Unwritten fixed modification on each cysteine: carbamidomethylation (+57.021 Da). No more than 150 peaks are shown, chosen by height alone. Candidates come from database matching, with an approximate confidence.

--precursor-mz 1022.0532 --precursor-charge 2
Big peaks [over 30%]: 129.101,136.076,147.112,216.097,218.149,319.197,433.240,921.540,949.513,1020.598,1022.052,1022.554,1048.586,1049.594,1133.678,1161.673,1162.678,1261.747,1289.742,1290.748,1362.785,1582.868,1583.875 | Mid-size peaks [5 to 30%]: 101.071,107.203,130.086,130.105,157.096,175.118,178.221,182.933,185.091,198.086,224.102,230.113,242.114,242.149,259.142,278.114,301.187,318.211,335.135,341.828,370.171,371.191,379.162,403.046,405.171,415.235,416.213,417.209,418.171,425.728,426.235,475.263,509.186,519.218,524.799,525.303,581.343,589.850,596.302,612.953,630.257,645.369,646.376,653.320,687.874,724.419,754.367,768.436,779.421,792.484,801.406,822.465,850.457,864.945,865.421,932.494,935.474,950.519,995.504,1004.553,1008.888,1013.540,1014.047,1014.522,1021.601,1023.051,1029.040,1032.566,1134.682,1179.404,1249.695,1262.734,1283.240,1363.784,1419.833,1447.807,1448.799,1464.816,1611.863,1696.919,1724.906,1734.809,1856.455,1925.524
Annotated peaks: 147.112 y1, 218.149 y2, 319.197 y3, 433.240 y4, 596.302 y5, 653.320 y6, 754.367 y7, 995.504 y9, 185.091 b2, 242.114 b3, 370.171 b4, 779.421 b8, 850.457 b9, 949.513 b10, 475.263 b10²⁺, 1048.586 b11, 524.799 b11²⁺, 1161.673 b12, 581.343 b12²⁺, 1289.742 b13, 645.369 b13²⁺, 1447.807 b15, 1724.906 b17, 129.101 y1-H2O, 130.086 y1-NH3, 301.187 y3-H2O, 415.235 y4-H2O, 416.213 y4-NH3, 224.102 b3-H2O, 932.494 b10-NH3, 157.096 a2, 1020.598 a11, 1133.678 a12, 1696.919 a17, 1013.540 precursor-NH3²⁺, 1022.052 precursor²⁺, 198.086 internal NT-H2O, 216.097 internal NT, 230.113 internal QT, 242.149 internal LQ, 278.114 internal YN, 335.135 internal GYN, 379.162 internal YNT, 101.071 Q immonium, 136.076 Y immonium, 130.105 y1-H2O isotope, 525.303 b11²⁺ isotope, 950.519 b10 isotope, 1014.047 precursor-NH3²⁺ isotope, 1021.601 a11 isotope, 1049.594 b11 isotope, 1134.682 a12 isotope, 1162.678 b12 isotope, 1290.748 b13 isotope, 1448.799 b15 isotope
Leading candidate: PSGQGPVRAVVLQTGYNTAK (0.99)
Modifications: none; Calculated mass: 2042.0909 Da; Precursor mass error: +0.5 ppm; Matched intensity: 62%; Residues whose order the peaks leave open: P1-S2, G5-R8

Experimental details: The experiment used HCD for fragmentation. Source: synthetic peptides.